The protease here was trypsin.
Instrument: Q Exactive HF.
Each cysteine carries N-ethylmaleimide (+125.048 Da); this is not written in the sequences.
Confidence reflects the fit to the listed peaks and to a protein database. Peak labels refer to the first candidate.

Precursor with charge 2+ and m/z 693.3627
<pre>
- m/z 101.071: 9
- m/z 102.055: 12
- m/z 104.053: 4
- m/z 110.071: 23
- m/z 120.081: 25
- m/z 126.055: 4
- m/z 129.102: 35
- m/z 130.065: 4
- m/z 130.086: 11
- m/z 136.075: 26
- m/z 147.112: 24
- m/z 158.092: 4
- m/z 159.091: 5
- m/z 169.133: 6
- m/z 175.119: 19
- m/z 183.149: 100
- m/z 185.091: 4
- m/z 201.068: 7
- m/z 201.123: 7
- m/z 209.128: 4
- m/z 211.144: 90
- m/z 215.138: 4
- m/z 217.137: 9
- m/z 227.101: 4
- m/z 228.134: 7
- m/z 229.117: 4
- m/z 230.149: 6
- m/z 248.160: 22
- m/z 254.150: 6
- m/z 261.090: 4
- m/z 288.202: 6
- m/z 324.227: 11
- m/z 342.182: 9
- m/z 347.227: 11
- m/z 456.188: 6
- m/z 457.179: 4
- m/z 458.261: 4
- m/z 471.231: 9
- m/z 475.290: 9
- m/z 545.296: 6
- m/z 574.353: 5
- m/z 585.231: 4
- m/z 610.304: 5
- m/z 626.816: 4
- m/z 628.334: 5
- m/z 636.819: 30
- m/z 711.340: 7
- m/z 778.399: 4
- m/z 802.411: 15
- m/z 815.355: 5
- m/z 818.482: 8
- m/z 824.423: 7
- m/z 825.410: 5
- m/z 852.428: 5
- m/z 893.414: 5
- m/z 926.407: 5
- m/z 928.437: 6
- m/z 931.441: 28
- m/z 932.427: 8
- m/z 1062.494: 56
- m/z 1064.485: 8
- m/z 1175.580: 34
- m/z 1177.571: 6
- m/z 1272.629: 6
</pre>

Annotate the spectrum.
Q immonium 101.07, E immonium 102.06, M immonium 104.05, y_1-H2O 129.10, y_1-NH3 130.09, y_1 147.11, a_2 183.15, internal VT 201.12, b_2 211.14, internal VQ 228.13, y_2-H2O 230.15, y_2 248.16, internal ME 261.09, b_3 324.23, internal PLM 342.18, y_3 347.23, internal CVQ 456.19, y_4-NH3 458.26, y_4 475.29, y_5 574.35, internal ECVQ 585.23, y_10(2+) 636.82, y_6 802.41, y_8 1062.49, y_9 1175.58, y_10 1272.63

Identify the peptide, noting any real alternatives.
LPLMECVQVTK
Posterior probability: 0.99

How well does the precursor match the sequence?
Theory gives m/z 693.3620; the error is then +1.0 ppm.

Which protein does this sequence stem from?
ATP-dependent 6-phosphofructokinase, liver type (Pfkl, P30835), residues 346 to 356 (not unique: other genes encoding it, 1).